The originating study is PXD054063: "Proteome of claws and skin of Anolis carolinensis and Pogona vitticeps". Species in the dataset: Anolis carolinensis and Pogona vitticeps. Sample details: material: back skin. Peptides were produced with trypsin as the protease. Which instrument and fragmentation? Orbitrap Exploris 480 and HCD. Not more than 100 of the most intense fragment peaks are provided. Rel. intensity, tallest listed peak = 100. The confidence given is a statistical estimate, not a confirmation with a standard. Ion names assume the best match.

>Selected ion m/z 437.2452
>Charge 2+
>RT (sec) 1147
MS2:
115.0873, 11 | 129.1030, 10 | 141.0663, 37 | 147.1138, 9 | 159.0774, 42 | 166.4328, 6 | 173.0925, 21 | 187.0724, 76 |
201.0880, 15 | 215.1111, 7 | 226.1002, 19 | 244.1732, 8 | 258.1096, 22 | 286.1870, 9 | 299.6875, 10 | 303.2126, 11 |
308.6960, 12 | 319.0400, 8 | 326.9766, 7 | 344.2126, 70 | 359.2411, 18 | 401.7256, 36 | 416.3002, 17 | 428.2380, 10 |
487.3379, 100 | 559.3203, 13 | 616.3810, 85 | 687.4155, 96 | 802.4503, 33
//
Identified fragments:
- y_1+, 147.1138
- y_2+, 303.2126
- y_3+, 416.3002
- y_4+, 487.3379
- y_4++, 244.1732
- y_5+, 616.3810
- y_5++, 308.6960
- y_6+, 687.4155
- y_6++, 344.2126
- y_7+, 802.4503
- y_7++, 401.7256
- b_2+, 187.0724
- b_3+, 258.1096
- y_1-H2O+, 129.1030
- y_2-NH3+, 286.1870
- y_5-H2O++, 299.6875
- a_2+, 159.0774
- precursor-H2O++, 428.2380
- int. AE-CO, 173.0925
- int. AE, 201.0880
Match: ADAEALRK (0.99)
Modified residues: none; Chemical formula: C36H64N12O13; Calculated monoisotopic mass: 872.4716 Da; Mass error: +4.9 ppm; Matched intensity: 85%; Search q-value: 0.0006; Source protein: Annexin (ANXA5, G1KMZ9); Species: Anolis carolinensis; Neutral mass: 872.476 Da; Stretches of unproven order: none